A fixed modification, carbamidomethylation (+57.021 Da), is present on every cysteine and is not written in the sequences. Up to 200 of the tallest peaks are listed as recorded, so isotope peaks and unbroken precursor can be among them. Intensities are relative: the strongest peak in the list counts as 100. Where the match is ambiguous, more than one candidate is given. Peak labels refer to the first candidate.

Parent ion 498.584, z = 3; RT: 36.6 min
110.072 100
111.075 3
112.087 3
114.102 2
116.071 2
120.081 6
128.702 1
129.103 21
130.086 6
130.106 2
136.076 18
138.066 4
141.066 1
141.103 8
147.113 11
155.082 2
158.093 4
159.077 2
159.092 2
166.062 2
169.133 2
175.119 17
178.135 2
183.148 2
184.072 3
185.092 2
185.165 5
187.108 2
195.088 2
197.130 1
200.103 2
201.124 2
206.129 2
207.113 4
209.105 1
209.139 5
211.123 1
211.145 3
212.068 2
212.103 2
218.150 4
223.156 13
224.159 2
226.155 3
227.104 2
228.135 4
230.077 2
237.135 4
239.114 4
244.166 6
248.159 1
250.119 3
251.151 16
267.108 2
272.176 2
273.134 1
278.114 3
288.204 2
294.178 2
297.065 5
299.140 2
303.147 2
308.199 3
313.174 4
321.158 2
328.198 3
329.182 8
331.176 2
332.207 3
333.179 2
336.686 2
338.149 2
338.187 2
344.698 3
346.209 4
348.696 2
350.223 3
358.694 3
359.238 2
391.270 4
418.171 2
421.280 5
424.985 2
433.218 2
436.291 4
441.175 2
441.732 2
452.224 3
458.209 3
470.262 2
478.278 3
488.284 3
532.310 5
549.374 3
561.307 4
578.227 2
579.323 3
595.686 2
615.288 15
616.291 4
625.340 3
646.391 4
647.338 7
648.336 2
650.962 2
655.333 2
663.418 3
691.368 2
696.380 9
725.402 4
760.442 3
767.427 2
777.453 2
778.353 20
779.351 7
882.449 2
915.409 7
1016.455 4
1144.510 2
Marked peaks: y(1) +R 175.119 | y(2) +Y 338.187 | y(3) +N 452.224 | y(4) +Y 615.288 | y(5) +Y 778.353 | y(6) +H 915.409 | y(6)++ 458.209 | y(7) +T 1016.455 | y(8) +Q 1144.510 | b(2) +HL 251.151 | b(3) +V 350.223 | b(4) +Q 478.278 | b(5) +T 579.323 | b(6)++ +H 358.694 | y(1)-NH3 158.093 | y(2)-NH3 321.158 | b(3)-H2O 332.207 | b(5)-H2O 561.307 | a(2) 223.156 | int VQ 228.135 | int TH 239.114 | int YN-CO 250.119 | int YN 278.114 | int VQT 329.182 | int YYN 441.175 | imm(H) 110.072 | imm(R-NH3) 112.087 | imm(Y) 136.076 | imm(H) iso1 111.075 | a(2) iso1 224.159 | y(4) iso1 616.291 | y(5) iso1 779.351
Leading candidate: HLVQTHYYNYR (confident, 99%)
Mods: none
Matched intensity: 51%
Bond coverage: 9 of 10
Protein match: Ribonuclease P protein subunit p40 (RPP40, O75818)
Protein positions: 31-41
Measured neutral mass: 1492.730 Da
Order not fixed by the main ion series: H1-L2

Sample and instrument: The specimen is from Homo sapiens. The peptides come from proteins digested with trypsin. MS2 spectra: HCD, acquired on Q Exactive.